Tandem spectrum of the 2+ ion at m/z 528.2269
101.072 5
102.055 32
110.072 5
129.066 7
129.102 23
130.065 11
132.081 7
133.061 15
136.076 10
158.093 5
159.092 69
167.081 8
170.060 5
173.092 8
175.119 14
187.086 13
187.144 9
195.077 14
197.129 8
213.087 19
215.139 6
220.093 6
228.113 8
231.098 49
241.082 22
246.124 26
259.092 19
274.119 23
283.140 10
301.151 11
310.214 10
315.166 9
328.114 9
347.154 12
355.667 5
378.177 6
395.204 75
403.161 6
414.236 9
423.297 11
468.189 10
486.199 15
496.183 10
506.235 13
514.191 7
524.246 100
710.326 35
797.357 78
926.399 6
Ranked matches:
1. EESWEYGR (prob. 0.99)
Mods: none | Chemical formula: C46H62N12O17 | Error: +3.5 ppm | Bonds covered: 6 of 7 | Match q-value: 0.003 | Protein's organism: Mus musculus | Precursor neutral mass: 1054.439 Da | Order not fixed by the main ion series: Y6-G7
Annotated peaks: y(1) at 175.119, y(3) at 395.204, y(4) at 524.246, y(5) at 710.326, y(5)²⁺ at 355.667, y(6) at 797.357, y(7) at 926.399, b(2) at 259.092, y(1)-NH3 at 158.093, y(3)-NH3 at 378.177, y(4)-H2O at 506.235, y(5)-NH3²⁺ at 347.154, b(2)-H2O at 241.082, b(3)-H2O at 328.114, b(4)-H2O at 514.191, a(1) at 102.055, a(2) at 231.098, int SW-CO at 246.124, int SW at 274.119, int ESW at 403.161, immonium Y at 136.076, immonium W at 159.092

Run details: Organism: Mus musculus. The sample: material: brain. For digestion, trypsin was used. Source instrument: Q Exactive.